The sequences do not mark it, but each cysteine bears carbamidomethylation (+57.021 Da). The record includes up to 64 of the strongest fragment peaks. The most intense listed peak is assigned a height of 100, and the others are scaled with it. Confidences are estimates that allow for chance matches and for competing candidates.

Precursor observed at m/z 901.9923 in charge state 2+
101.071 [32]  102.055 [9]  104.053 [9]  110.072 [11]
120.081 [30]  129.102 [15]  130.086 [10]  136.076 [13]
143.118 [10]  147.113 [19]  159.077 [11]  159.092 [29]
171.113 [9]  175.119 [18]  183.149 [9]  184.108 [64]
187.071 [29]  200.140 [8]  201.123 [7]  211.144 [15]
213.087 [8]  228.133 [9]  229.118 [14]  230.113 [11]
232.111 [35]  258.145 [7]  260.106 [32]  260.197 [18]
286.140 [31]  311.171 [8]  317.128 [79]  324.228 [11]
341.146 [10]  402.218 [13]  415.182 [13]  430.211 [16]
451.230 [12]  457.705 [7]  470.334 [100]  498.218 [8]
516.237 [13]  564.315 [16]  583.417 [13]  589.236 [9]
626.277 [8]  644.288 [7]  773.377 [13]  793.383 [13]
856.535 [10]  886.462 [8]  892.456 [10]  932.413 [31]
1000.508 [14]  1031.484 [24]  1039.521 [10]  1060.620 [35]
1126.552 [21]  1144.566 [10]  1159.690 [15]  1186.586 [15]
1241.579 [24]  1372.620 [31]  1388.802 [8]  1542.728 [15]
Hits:
- DAVETQVGFSWLPLLK, probability 0.99
PTMs: none
Precursor neutral mass: 1801.970 Da
Assigned peaks:
147.113,y1
260.197,y2
470.334,y4
583.417,y5
856.535,y7
1060.620,y9
1159.690,y10
1388.802,y12
187.071,b2
286.140,b3
415.182,b4
644.288,b6
129.102,y1-H2O
130.086,y1-NH3
498.218,b5-H2O
626.277,b6-H2O
159.077,a2
258.145,a3
324.228,internal LPL
101.071,imm. Q
102.055,imm. E
120.081,imm. F
159.092,imm. W
Probably mixed in: ARDMDLTEVITGTLWNLSSHDSIK, 3+, precursor 901.45. Ions: b5 589.236, y7 773.377, y8 886.462, b8 932.413, y9 1000.508, b9 1031.484, b10 1144.566, y10 1186.586

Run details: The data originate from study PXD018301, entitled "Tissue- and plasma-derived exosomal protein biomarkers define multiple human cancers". Species in the dataset: Homo sapiens and Mus musculus. Recorded for this sample: strain: 4T1 (breast cancer cell line); material: exosomes from cell culture supernatant; extract: sequential ultracentrifugation, tryptic digest. Protein cleavage by trypsin. MS/MS fragmentation: HCD.